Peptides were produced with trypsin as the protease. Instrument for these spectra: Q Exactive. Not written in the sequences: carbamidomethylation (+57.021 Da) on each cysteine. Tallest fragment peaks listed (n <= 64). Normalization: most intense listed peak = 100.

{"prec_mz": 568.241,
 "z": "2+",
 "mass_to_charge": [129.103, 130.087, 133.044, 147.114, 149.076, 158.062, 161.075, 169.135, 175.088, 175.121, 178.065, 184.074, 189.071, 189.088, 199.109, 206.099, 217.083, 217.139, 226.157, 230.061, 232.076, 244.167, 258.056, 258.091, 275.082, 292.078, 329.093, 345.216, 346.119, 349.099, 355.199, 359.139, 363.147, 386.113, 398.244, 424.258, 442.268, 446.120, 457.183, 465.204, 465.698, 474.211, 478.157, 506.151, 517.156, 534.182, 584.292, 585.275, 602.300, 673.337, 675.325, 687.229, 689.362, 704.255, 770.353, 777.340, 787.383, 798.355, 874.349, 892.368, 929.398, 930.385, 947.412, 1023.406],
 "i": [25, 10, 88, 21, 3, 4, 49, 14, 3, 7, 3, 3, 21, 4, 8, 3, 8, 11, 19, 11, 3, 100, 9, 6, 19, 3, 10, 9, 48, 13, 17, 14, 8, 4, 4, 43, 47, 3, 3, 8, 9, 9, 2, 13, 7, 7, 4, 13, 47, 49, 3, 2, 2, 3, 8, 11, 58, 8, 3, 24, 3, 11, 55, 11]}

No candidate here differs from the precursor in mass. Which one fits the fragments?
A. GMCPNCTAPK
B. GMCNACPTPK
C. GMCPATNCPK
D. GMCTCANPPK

Candidate B: GMCNACPTPK.

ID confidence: confident
Peak assignments: y1-H2O (129.10); y1-NH3 (130.09); Imm-C(cam) (133.04); y1 (147.11); a2 (161.08); b2 (189.07); int(PT) (199.11); y2-H2O (226.16); int(AC) (232.08); y2 (244.17); int(CP) (258.09); int(CN) (275.08); int(MC) (292.08); y3 (345.22); int(CNA) (346.12); b3 (349.10); int(CPT) (359.14); y4-H2O (424.26); y4 (442.27); b4-NH3 (446.12); y8-H2O²⁺ (465.20); y8-NH3²⁺ (465.70); y8²⁺ (474.21); int(CNAC) (506.15); b5-NH3 (517.16); b5 (534.18); y5-H2O (584.29); y5-NH3 (585.28); y5 (602.30); y6 (673.34); y7-NH3 (770.35); y7 (787.38); y8-H2O (929.40); y8-NH3 (930.39); y8 (947.41)